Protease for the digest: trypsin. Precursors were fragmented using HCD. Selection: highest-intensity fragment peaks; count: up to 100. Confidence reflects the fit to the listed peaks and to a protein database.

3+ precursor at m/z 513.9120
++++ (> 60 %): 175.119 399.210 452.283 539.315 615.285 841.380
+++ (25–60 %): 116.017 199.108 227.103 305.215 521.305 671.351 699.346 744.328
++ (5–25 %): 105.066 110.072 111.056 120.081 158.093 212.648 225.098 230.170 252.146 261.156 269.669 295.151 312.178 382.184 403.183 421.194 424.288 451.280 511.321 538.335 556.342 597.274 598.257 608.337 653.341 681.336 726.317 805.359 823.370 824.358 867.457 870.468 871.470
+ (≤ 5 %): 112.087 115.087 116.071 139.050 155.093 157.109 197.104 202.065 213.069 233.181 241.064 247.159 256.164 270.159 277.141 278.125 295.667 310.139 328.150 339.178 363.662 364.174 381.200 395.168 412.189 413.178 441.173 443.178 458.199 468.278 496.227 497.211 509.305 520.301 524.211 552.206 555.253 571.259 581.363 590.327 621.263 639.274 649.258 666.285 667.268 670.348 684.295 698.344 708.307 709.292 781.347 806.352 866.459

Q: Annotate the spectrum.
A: 110.072 immonium H, 112.087 immonium R-NH3, 120.081 immonium F, 157.109 y1-H2O, 158.093 y1-NH3, 175.119 y1, 197.104 int(SH-CO), 199.108 int(PE-CO), 225.098 int(SH), 227.103 int(PE), 295.151 y2-NH3, 305.215 whole tag, 310.139 int(PET-H2O), 312.178 y2, 328.150 int(PET), 363.662 y6-H2O++, 381.200 y3-H2O, 382.184 y3-NH3, 399.210 y3, 412.189 y7-H2O++, 421.194 y7++, 424.288 a1, 441.173 int(TDSH), 443.178 int(PETD), 452.283 b1, 496.227 y4-H2O, 497.211 y4-NH3, 511.321 a2, 521.305 b2-H2O, 539.315 b2, 597.274 y5-H2O, 598.257 y5-NH3, 615.285 y5, 667.268 int(PETDSH), 671.351 a3, 681.336 b3-H2O, 699.346 b3, 726.317 y6-H2O, 744.328 y6, 823.370 y7-H2O, 824.358 y7-NH3, 841.380 y7

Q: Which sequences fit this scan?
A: (+304.21)-FSC(+57.02)PETDSHR, 0.99

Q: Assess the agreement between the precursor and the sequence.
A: We calculate m/z 513.9109, so the error is +2.2 ppm.

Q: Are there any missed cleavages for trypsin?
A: Zero missed sites.

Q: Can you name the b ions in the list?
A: b1, b2 and b3.

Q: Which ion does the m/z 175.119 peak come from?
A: The ion observed at m/z 175.119 is y1. It represents the last residue (R), charge 1+.